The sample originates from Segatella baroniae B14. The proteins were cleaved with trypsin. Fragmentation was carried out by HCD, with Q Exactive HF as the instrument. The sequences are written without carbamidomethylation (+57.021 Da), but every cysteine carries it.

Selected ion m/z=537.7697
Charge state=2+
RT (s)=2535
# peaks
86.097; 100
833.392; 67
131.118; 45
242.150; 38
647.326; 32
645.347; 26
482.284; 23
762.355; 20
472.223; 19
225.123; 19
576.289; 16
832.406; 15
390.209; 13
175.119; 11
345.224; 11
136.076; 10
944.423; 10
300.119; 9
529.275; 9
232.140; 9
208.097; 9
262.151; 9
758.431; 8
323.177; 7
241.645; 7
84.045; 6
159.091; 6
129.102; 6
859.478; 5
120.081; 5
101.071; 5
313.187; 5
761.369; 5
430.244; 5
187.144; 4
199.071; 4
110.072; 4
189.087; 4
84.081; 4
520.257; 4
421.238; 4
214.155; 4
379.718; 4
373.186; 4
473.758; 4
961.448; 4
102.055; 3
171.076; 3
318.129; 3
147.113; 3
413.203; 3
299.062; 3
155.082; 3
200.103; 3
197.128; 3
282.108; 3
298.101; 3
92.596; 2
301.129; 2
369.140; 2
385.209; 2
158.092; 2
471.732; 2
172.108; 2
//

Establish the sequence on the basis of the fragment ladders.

The 2+ precursor at m/z 537.7697 corresponds to a neutral mass of 1073.525 Da.

y ions, from the C-terminus, starting at water plus a proton (19.018):
y1 175.119: +156.101 = R
y2 262.151: +87.032 = S
y3 390.209: +128.058 = Q
y4 576.289: +186.080 = W
y5 647.326: +71.037 = A
y6 762.355: +115.029 = a gap consistent with D
y7 833.392: +71.037 = A
y8 961.448: +128.056 = Q
MH+ exceeds the last y ion by 113.08, corresponding to L/I

Start at 1.007 (a proton) and follow the b series from the N-terminus:
b2 242.150: +241.143 = a gap consistent with L/I + Q
b3 313.187: +71.037 = A

That gives LQA<115.029>AWQSR; these steps do not settle the rest. Any L could be I.

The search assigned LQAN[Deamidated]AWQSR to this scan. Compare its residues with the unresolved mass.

- N[Deamidated]: calculated 115.027, observed 115.029
Its calculated mass is 1073.525 Da, and the precursor gives 1073.525.

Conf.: very strong
Fragment matches: 86.10 -> immonium L/I, 833.39 -> y7+, 242.15 -> b2+, 647.33 -> y5+, 762.36 -> y6+, 472.22 -> y8-H2O++, 225.12 -> b2-NH3+, 576.29 -> y4+, 390.21 -> y3+, 175.12 -> y1+, 944.42 -> y8-NH3+, 262.15 -> y2+, 84.05 -> immonium Q-NH3, 159.09 -> immonium W, 101.07 -> immonium Q, 313.19 -> b3+, 214.16 -> a2+, 373.19 -> y3-NH3+, 961.45 -> y8+, 200.10 -> int QA, 158.09 -> y1-NH3+, 172.11 -> int QA-CO